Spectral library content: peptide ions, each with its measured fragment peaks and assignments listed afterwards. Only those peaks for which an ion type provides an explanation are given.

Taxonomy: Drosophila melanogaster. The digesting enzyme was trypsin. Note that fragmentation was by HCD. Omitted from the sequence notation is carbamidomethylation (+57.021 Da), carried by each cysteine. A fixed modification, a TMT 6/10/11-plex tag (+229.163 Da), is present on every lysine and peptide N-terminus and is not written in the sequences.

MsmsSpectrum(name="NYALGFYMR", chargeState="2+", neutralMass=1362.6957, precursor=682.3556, mz=np.array([1020.499, 895.490, 867.494, 857.434, 786.402, 748.421, 691.400, 673.314, 578.315, 507.279, 479.284, 452.197, 368.162, 344.214, 316.219, 289.133, 230.170, 175.119, 158.093, 136.076, 120.081, 112.087]), intensity=np.array([180, 289, 242, 183, 130, 773, 259, 147, 499, 297, 161, 148, 107, 405, 139, 228, 927, 847, 210, 988, 1000, 129]), assignment=["y8", "b6", "a6", "y7", "y6", "b5", "b4", "y5", "b3", "b2", "a2", "y3-NH3", "internal-GFY", "b1", "a1", "y2-NH3", "cleaved tag", "y1", "y1-NH3", "Imm-Y", "Imm-F", "Imm-R-NH3"])
Confidence: almost certain, 99%